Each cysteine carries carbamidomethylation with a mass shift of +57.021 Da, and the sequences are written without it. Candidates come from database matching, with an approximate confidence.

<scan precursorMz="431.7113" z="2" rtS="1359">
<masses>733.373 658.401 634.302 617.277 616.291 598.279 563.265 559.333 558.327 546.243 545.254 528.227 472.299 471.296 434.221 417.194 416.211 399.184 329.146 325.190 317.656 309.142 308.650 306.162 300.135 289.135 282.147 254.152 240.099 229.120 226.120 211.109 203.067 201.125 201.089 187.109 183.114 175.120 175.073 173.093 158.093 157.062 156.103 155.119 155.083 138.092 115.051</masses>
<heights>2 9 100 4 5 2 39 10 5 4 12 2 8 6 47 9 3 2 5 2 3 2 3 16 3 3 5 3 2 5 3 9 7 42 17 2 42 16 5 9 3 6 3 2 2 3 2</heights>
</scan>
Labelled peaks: y1-NH3+ at 158.09, int. AE-CO at 173.09, y1+ at 175.12, int. AE at 201.09, a2+ at 201.13, b2-H2O+ at 211.11, b2+ at 229.12, b3-H2O+ at 282.15, y2-NH3+ at 289.14, y2+ at 306.16, y5-H2O++ at 308.65, y5-NH3++ at 309.14, y5++ at 317.66, int. AEQ at 329.15, y3-H2O+ at 416.21, y3-NH3+ at 417.19, y3+ at 434.22, y4-H2O+ at 545.25, y4-NH3+ at 546.24, y4+ at 563.27, y5-H2O+ at 616.29, y5-NH3+ at 617.28, y5+ at 634.30, y6+ at 733.37
Proposed peptide: EVAEQMR
Assignment confidence: firm
Lower-ranked matches: none close
Chemical formula: C34H59N11O13S
Monoisotopic mass: 861.4015 Da
Error: +7.6 ppm
Protein: MAP7 domain-containing protein 2 (MAP7D2, Q96T17)
Residues: 517-523
Precursor neutral mass: 861.408 Da
Stretches of unproven order: none

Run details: Species: Homo sapiens. Proteins were subjected to digestion with trypsin. How were the ions fragmented? By HCD.